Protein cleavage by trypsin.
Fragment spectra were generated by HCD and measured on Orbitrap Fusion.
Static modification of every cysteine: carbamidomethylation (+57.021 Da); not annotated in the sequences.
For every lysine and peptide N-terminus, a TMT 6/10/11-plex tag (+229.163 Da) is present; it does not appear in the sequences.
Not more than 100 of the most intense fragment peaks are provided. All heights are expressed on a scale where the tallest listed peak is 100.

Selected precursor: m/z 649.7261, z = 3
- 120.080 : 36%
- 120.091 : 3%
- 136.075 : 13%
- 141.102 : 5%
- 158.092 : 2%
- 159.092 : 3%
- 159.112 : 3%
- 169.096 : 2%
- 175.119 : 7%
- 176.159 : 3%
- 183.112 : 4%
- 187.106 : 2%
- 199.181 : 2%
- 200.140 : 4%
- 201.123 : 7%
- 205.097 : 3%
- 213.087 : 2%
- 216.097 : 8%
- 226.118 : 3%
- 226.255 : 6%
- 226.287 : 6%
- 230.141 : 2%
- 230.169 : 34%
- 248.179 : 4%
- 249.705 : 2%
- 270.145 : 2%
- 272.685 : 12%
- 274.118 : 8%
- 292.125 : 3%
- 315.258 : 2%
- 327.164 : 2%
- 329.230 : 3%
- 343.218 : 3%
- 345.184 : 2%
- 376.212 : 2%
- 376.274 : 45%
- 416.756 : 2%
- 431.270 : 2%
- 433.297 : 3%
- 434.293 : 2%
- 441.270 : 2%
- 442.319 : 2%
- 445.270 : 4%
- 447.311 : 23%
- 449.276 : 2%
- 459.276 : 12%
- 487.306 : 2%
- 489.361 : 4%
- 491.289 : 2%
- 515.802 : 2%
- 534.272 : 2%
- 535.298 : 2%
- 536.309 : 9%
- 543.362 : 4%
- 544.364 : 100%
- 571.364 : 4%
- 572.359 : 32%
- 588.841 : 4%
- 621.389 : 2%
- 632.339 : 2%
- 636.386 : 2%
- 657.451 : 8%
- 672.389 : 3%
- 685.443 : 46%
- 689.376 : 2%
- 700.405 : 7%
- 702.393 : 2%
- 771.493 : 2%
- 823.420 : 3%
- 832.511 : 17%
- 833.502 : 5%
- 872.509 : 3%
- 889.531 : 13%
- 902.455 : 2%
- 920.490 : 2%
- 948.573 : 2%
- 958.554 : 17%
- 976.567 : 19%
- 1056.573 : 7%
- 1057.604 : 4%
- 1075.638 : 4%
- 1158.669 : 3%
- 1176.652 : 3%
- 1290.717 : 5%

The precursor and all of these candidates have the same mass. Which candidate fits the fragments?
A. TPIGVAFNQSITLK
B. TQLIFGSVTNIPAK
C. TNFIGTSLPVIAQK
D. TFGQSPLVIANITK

Best fit: B
Match counts for b and y ions: 2 for A, 15 for B, 1 for C and 2 for D.

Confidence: very strong
Annotation:
m/z 376.274: y1 +K
m/z 447.311: y2 +A
m/z 544.364: y3 +P
m/z 272.685: y3^2+
m/z 657.451: y4 +I
m/z 329.230: y4^2+
m/z 771.493: y5 +N
m/z 459.276: b2 +TQ
m/z 572.359: b3 +L
m/z 685.443: b4 +I
m/z 832.511: b5 +F
m/z 889.531: b6 +G
m/z 976.567: b7 +S
m/z 1075.638: b8 +V
m/z 1290.717: b10 +TN
m/z 441.270: b2-H2O
m/z 872.509: b6-NH3
m/z 958.554: b7-H2O
m/z 1158.669: b9-H2O
m/z 948.573: a7
m/z 141.102: PA-CO internal
m/z 159.112: SV-CO internal
m/z 169.096: PA internal
m/z 183.112: VT-H2O internal
m/z 187.106: SV internal
m/z 201.123: VT internal
m/z 205.097: FG internal
m/z 216.097: TN internal
m/z 120.080: imm F
m/z 230.169: tag ion